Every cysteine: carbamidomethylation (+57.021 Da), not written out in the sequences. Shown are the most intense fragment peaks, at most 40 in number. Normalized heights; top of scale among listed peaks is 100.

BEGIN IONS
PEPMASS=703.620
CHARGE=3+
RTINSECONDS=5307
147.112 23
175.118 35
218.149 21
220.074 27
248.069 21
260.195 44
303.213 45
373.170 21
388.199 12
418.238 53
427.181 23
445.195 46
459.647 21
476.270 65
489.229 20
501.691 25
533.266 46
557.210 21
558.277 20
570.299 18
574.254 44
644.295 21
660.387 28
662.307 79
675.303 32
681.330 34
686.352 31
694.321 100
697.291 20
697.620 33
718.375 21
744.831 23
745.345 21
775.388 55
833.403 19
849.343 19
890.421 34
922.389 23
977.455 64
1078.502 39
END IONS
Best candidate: CSQ[+0.9840]EDHCLTSDLEDDRK
Probability: 90%
Next best: CSQEDHCLTSDLEDDRK selected as M+1 - 10%
Either deamidation, or the instrument picked a heavier isotope.
Elemental formula: C81H129N25O37S2; Matched intensity: 46%; Backbone bonds with an ion: 11 of 16; Observed mass: 2107.838 Da
Identified fragments (first sequence): {"y_1": 147.112, "y_2": 303.213, "y_3": 418.238, "y_4": 533.266, "y_5": 662.307, "y_6": 775.388, "y_6++": 388.199, "y_7": 890.421, "y_8": 977.455, "y_8++": 489.229, "y_9": 1078.502, "y_12++": 744.831, "b_2": 248.069, "y_5-H2O": 644.295, "y_15-H2O++": 922.389, "a_2": 220.074, "prec-H2O+++": 697.620}

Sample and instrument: Organism(s): Homo sapiens. These are HCD spectra.